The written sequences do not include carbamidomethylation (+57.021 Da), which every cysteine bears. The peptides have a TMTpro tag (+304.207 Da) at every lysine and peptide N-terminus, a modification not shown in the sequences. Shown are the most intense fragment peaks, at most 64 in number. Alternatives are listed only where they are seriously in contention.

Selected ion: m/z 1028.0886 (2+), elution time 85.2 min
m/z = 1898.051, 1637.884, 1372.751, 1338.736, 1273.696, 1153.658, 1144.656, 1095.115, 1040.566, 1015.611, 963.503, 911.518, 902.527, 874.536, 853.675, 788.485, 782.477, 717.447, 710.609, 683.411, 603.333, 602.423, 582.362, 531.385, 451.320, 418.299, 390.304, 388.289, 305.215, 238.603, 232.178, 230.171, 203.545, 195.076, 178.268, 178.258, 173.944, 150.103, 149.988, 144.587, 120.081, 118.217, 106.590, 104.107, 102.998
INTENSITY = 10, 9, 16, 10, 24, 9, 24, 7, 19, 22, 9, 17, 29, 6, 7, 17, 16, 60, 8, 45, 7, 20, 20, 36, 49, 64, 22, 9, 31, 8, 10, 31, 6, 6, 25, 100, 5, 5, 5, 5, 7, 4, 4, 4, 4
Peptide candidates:
#1 LLADANLEEVTMK, 99%
Modifications: only the fixed ones
Formula: C78[13C]14H157N17[15N]4O28S
Monoisotopic mass: 2054.1579 Da
Precursor mass error: +2.3 ppm
Intensity explained: 65%
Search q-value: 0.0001
Protein: Protein DEK (Dek, Q7TNV0)
Species: Mus musculus
Neutral mass: 2054.163 Da
Order not shown by the fragments: none
Peak identities: 305.215 -> cleaved tag; 390.304 -> a1; 418.299 -> b1; 451.320 -> y1; 531.385 -> b2; 582.362 -> y2; 602.423 -> b3; 683.411 -> y3; 717.447 -> b4; 782.477 -> y4; 788.485 -> b5; 874.536 -> a6; 902.527 -> b6; 911.518 -> y5; 1015.611 -> b7; 1040.566 -> y6; 1144.656 -> b8; 1153.658 -> y7; 1273.696 -> b9; 1338.736 -> y9; 1637.884 -> y12

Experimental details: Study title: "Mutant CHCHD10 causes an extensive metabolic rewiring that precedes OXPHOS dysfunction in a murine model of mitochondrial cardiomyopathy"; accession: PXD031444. organism=Mus musculus. The sample: material: heart. Digestion: trypsin. Recorded with HCD fragmentation (instrument: Orbitrap Fusion Lumos).